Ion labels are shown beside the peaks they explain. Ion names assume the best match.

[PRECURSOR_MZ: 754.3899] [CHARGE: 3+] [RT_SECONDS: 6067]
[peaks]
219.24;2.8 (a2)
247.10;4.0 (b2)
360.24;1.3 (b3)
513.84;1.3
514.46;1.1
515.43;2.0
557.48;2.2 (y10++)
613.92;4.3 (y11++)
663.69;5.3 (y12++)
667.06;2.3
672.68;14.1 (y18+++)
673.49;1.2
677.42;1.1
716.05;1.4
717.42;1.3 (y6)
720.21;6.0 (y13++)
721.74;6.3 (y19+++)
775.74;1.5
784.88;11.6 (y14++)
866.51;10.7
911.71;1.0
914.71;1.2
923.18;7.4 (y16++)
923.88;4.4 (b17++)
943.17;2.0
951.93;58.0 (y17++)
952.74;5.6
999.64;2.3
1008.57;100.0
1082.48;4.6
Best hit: VFLGNYELVLSDGHSDVIQR (confidence 99%)
Mods: none
Intensity explained: 48%
Backbone bonds with an ion: 11 of 19
Order not shown by the fragments: N5-Y6, S11-H14, S15-V17, I18-R20

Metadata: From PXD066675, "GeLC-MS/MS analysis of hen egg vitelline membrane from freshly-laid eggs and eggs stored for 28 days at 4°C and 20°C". Source organism: Gallus gallus. Conditions of this sample: strain: Lohmann Tradition laying hens; material: egg vitelline membrane; time: 0 days (freshly laid); treatment: none (freshly laid). For digestion, trypsin was used. The experiment used LTQ Orbitrap Velos as its mass spectrometer. MS2 resolution: low (0.5 m/z tolerance).